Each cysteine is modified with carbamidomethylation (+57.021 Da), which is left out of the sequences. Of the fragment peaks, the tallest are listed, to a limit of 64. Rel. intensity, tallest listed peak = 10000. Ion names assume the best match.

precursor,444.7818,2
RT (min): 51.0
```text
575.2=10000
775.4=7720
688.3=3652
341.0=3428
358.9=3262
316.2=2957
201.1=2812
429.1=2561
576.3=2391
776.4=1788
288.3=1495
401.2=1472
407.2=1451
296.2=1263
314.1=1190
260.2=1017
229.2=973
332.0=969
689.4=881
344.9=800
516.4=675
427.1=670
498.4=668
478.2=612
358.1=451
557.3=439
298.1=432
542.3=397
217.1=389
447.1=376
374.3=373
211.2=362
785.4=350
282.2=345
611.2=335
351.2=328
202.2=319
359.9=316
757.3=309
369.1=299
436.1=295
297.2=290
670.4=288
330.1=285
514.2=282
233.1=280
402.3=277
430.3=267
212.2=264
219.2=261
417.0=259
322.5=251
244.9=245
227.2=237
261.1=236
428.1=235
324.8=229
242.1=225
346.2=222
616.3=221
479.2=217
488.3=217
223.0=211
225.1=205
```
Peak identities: 260.2 (y2), 407.2 (y3), 478.2 (y4), 575.2 (y5), 288.3 (y5++), 688.3 (y6), 775.4 (y7), 201.1 (b2), 314.1 (b3), 242.1 (y2-H2O), 296.2 (b3-H2O), 611.2 (b6-H2O), 479.2 (y4 iso1), 576.3 (y5 iso1), 689.4 (y6 iso1), 776.4 (y7 iso1)
First choice: ISLPAFLK
Chance of being right: 0.99
Modifications: none
Chemical formula: C44H73N9O10
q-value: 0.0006

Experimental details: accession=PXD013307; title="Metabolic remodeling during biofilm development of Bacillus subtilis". Biological source: Bacillus subtilis subsp. subtilis NCIB 3610 = ATCC 6051 = DSM 10. Experimental condition: strain: NCIB 3610; material: pellicle biofilm cells; time: 32 h. Enzymatic digestion was performed using trypsin. Which fragmentation method? HCD. MS2 resolution: low (0.5 m/z tolerance).